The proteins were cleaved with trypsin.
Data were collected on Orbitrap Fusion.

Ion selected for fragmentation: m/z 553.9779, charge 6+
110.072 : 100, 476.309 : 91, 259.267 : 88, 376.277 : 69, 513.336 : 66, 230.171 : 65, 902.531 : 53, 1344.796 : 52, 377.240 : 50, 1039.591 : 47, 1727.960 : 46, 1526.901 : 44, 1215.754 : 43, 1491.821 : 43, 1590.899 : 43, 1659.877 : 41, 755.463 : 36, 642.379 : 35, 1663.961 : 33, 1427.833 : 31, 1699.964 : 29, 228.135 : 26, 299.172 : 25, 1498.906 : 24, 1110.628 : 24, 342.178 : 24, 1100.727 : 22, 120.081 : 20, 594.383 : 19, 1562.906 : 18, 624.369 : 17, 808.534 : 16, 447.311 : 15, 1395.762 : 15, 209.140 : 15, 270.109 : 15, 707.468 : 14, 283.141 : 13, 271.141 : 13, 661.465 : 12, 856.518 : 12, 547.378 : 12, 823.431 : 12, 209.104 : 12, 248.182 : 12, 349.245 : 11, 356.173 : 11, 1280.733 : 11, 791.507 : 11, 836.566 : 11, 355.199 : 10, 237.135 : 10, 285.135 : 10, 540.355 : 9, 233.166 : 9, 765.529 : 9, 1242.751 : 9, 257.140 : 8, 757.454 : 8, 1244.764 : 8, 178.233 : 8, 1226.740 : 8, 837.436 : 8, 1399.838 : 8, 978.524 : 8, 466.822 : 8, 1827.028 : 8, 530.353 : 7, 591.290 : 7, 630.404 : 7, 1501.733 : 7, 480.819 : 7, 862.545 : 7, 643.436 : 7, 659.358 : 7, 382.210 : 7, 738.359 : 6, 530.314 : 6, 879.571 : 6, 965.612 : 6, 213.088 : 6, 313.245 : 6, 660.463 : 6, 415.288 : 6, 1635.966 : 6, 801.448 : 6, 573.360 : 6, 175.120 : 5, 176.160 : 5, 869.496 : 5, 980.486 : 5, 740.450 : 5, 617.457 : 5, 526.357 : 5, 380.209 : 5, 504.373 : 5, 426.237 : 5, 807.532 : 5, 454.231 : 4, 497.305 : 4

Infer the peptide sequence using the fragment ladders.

A precursor at m/z 553.9779 with charge 6+ means a neutral mass of 3317.824 Da.

y series, C-terminal end first, starting from the mass of water plus a proton (19.018):
y1 376.277: +357.259 = K(+229.16)
y2 513.336: +137.059 = H
y3 642.379: +129.043 = E
y4 755.463: +113.084 = L/I
y5 902.531: +147.068 = F
y6 1039.591: +137.060 = H
y7 1110.628: +71.037 = A
y9 1280.733: +170.105 = a gap that may be A + V, or G + L/I (this step gives no order)
y10 1395.762: +115.029 = D
Gap between the last y ion and the whole peptide (MH+): 1923.07 = an unassigned stretch

b series, N-terminal end first, starting from the mass of a proton (1.007):
b1 377.240: +376.233 = F with the terminal +229.16
b2 476.309: +99.069 = V
b3 573.360: +97.051 = P
b ion 1100.727: +527.367 = an unassigned stretch
b ion 1215.754: +115.027 = possibly D
b ion 1344.796: +129.042 = E
b ion 1491.821: +147.025 = M(+15.99)
b ion 1590.899: +99.078 = V
b ion 1727.960: +137.061 = H
b ion 1827.028: +99.068 = V

The complement of y 1395.762 lies 97.05 from b 1827.028: P

These singly charged ions give only part of the sequence: (tmt)-FVP[527.367 Da][115.027 Da]EM(ox)VHVPD[170.105 Da]AHFLEHK(tmt). I and L are not distinguished.

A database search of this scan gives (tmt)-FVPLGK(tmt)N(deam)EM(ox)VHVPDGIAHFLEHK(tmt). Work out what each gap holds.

LGK(tmt) accounts for the 527.367 gap (calc. 527.363).
N(deam) accounts for the 115.027 gap (calc. 115.027).
GI accounts for the 170.105 gap (calc. 170.106).
The peptide's calculated mass is 3317.820 Da.

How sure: 99%
Interpreted peaks:
  376.277 y1 +K(tmt)
  513.336 y2 +H
  642.379 y3 +E
  755.463 y4 +L
  902.531 y5 +F
  1039.591 y6 +H
  1110.628 y7 +A
  1280.733 y9 +GI
  1395.762 y10 +D
  377.240 b1 +(tmt)-F
  476.309 b2 +V
  573.360 b3 +P
  1100.727 b6 +LGK(tmt)
  1215.754 b7 +N(deam)
  1344.796 b8 +E
  1491.821 b9 +M(ox)
  1590.899 b10 +V
  1727.960 b11 +H
  1827.028 b12 +V
  624.369 y3-H2O
  1427.833 b9-CH4SO
  1526.901 b10-CH4SO
  1663.961 b11-CH4SO
  349.245 a1
  1562.906 a10
  1699.964 a11
  209.104 AH internal
  209.140 VH-CO internal
  213.088 PD internal
  237.135 VH internal
  257.140 HF-CO internal
  270.109 PDG internal
  285.135 HF internal
  356.173 AHF internal
  415.288 GK(tmt) internal
  454.231 PDGIA internal
  530.314 GK(tmt)N(deam) internal
  591.290 PDGIAH internal
  659.358 GK(tmt)N(deam)E internal
  740.450 PLGK(tmt)N(deam) internal
  869.496 PLGK(tmt)N(deam)E internal
  110.072 imm H
  120.081 imm F
  230.171 cleaved tag